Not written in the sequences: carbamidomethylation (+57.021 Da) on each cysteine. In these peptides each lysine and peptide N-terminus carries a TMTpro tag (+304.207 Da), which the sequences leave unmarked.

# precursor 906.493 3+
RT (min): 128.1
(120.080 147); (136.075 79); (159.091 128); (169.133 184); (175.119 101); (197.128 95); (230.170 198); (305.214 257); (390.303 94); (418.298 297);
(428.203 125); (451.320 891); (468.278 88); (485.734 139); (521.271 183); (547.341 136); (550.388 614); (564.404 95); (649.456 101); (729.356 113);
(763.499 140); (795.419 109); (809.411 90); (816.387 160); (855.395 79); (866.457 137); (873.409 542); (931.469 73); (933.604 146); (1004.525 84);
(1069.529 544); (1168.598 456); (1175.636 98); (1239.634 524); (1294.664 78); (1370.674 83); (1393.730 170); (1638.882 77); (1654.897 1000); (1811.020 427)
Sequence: YM[Oxidation]NSGPVVAMVWEGLNVVK (99%)
Mods: oxidation on M2
Elemental formula: C111[13C]14H199N25[15N]4O33S2
Explained intensity: 60%
Bond coverage: 13 of 18
Measured neutral mass: 2716.457 Da
Residues the ladder does not order: M2-N3, P6-V7, V11-E13, G14-L15
Peak labels:
(120.080 147) = none; (136.075 79) = imm(Y); (159.091 128) = imm(W); (169.133 184) = internal PV-CO; (175.119 101) = none; (197.128 95) = internal PV; (230.170 198) = none; (305.214 257) = intact tag; (390.303 94) = none; (418.298 297) = none;
(428.203 125) = none; (451.320 891) = y1; (468.278 88) = b1; (485.734 139) = none; (521.271 183) = none; (547.341 136) = none; (550.388 614) = y2; (564.404 95) = none; (649.456 101) = y3; (729.356 113) = b3;
(763.499 140) = y4; (795.419 109) = none; (809.411 90) = b5-CH4SO; (816.387 160) = b4; (855.395 79) = b5-H2O; (866.457 137) = none; (873.409 542) = b5; (931.469 73) = none; (933.604 146) = y6; (1004.525 84) = none;
(1069.529 544) = b7; (1168.598 456) = b8; (1175.636 98) = b9-CH4SO; (1239.634 524) = b9; (1294.664 78) = none; (1370.674 83) = b10; (1393.730 170) = none; (1638.882 77) = none; (1654.897 1000) = none; (1811.020 427) = none

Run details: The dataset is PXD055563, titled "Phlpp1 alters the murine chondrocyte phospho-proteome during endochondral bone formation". The analysed material came from Mus musculus. Cleavage enzyme: trypsin. Measured on Orbitrap Fusion Lumos.